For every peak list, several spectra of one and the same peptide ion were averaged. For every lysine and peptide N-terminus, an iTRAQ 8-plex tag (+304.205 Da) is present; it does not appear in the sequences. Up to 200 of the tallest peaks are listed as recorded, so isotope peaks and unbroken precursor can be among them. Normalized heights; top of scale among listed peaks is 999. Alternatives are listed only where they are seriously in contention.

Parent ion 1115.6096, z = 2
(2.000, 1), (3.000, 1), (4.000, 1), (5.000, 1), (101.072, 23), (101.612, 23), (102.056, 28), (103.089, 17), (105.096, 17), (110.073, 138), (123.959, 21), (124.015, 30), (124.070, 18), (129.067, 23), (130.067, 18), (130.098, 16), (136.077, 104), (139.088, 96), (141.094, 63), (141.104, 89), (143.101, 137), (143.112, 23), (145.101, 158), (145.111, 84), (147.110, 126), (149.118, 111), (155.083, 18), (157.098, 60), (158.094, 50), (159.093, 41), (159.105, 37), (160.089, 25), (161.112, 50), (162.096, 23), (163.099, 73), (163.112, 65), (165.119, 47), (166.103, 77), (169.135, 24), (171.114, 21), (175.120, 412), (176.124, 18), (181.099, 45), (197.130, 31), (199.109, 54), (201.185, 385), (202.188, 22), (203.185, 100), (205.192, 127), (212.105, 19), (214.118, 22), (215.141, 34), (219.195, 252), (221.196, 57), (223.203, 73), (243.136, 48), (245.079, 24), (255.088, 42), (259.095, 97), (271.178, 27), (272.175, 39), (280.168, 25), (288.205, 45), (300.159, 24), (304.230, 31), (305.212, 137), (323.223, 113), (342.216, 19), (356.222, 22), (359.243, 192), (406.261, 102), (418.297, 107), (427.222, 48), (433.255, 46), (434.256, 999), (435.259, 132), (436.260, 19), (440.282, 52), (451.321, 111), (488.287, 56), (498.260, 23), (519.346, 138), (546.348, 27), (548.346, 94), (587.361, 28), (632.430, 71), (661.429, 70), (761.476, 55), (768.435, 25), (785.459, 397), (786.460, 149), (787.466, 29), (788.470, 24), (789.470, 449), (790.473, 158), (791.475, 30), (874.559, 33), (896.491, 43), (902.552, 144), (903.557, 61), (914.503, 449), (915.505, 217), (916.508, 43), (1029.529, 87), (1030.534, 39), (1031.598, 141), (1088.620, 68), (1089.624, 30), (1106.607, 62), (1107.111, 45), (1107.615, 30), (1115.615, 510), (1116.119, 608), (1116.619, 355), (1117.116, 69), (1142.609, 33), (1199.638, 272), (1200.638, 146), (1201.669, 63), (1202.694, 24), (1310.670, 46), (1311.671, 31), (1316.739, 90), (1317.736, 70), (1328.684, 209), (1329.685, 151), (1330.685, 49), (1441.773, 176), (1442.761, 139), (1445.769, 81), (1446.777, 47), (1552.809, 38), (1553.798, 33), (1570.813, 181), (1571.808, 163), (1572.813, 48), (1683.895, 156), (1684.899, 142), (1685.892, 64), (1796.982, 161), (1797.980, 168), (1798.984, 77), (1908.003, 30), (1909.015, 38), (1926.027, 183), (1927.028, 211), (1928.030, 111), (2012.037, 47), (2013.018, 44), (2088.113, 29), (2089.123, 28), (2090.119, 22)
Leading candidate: ELLEIEGLDEPTVEALR
Conf.: 99%
Next best: none
Mods: only the fixed ones
Molecular formula: C91[13C]7H164N23[15N]O34
Bond coverage: 15 of 16
From protein: Transcription termination/antitermination protein NusA (nusA, P0AFF6)
Residues: 391-407
Peak identities: {"434.256": "b(1)", "1116.119": "parent++ 13C", "1115.615": "parent++", "789.470": "b(4)", "914.503": "y(8)", "175.120": "y(1)", "785.459": "y(7)", "1116.619": "parent++ 13C2", "1199.638": "y(11)", "915.505": "y(8) 13C", "1328.684": "y(12)", "359.243": "y(3)", "1570.813": "y(14)", "1441.773": "y(13)", "1797.980": "y(16) 13C", "1571.808": "y(14) 13C", "1796.982": "y(16)", "790.473": "b(4) 13C", "1683.895": "y(15)", "1329.685": "y(12) 13C", "786.460": "y(7) 13C", "1200.638": "y(11) 13C", "902.552": "b(5)", "1684.899": "y(15) 13C", "1031.598": "b(6)", "1442.761": "y(13) 13C", "519.346": "a(2)", "305.212": "intact tag", "435.259": "b(1) 13C", "406.261": "a(1)", "1316.739": "b(9)", "1029.529": "y(9)", "1445.769": "b(10)", "1798.984": "y(16) 13C2", "632.430": "a(3)", "1317.736": "b(9) 13C", "1117.116": "parent++ 13C3", "1088.620": "b(7)", "1685.892": "y(15) 13C2", "1106.607": "parent-H2O++", "903.557": "b(5) 13C", "488.287": "y(4)", "761.476": "a(4)", "199.109": "PT internal", "158.094": "y(1)-NH3", "1330.685": "y(12) 13C2", "243.136": "LE internal", "427.222": "EPTV internal", "1572.813": "y(14) 13C2", "1446.777": "b(10) 13C", "1310.670": "y(12)-H2O", "1107.111": "parent-H2O++ 13C", "181.099": "PT-H2O internal", "288.205": "y(2)", "896.491": "y(8)-H2O", "916.508": "y(8) 13C2", "1030.534": "y(9) 13C", "1552.809": "y(14)-H2O", "215.141": "LE-CO internal", "1142.609": "y(10)", "874.559": "a(5)", "1553.798": "y(14)-H2O 13C", "1311.671": "y(12)-H2O 13C", "791.475": "b(4) 13C2", "1089.624": "b(7) 13C", "1107.615": "parent-H2O++ 13C2", "787.466": "y(7) 13C2", "102.056": "immonium E", "587.361": "y(5)", "271.178": "y(2)-NH3", "768.435": "y(7)-NH3", "300.159": "IEG internal", "245.079": "DE internal", "788.470": "y(7) 13C3", "498.260": "PTVEA internal", "356.222": "LLE internal", "171.114": "GL internal", "436.260": "b(1) 13C2", "342.216": "y(3)-NH3", "176.124": "y(1) 13C"}

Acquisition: Biological source: Escherichia coli. Fragmentation was carried out by HCD.